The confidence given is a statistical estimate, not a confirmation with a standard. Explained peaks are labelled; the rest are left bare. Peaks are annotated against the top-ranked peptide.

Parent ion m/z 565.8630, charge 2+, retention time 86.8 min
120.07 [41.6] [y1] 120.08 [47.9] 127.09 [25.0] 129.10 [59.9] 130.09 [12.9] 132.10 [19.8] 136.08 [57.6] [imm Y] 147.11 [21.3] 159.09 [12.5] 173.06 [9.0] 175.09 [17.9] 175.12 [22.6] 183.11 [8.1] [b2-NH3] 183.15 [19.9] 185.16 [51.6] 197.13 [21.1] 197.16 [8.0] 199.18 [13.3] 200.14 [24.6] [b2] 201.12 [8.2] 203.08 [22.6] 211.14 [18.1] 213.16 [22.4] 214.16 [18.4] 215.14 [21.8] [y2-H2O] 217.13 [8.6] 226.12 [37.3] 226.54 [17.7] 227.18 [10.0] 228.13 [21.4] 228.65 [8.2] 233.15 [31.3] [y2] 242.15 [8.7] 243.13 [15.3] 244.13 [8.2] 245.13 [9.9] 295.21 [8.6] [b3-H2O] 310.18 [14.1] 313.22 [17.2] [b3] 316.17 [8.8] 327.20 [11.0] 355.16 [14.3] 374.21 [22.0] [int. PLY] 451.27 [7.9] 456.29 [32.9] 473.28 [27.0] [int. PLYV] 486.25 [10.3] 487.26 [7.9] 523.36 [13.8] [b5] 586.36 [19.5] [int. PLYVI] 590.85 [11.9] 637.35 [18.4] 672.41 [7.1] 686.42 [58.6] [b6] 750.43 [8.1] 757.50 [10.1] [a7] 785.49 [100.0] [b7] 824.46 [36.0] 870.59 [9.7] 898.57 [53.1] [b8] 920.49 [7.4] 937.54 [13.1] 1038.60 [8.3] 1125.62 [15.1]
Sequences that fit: {"KALPLYVILT": "99%"}
Mods: none | Calculated monoisotopic mass: 1129.7111 Da | Explained intensity: 38% | Bond coverage: 7 of 9 | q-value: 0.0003 | Protein: Fe-dependent oxidoreductase, alcohol dehydrogenase (Ferpe_1959, H9UER4) | Protein's organism: Fervidobacterium pennivorans | Termini: one end was not made by the enzyme

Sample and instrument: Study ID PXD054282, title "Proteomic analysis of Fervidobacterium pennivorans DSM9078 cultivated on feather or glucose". Species: Fervidobacterium pennivorans DSM 9078. Experimental condition: strain: DSM 9078; genome: CP003260. The protease here was trypsin. The spectra were recorded on Orbitrap Exploris 480.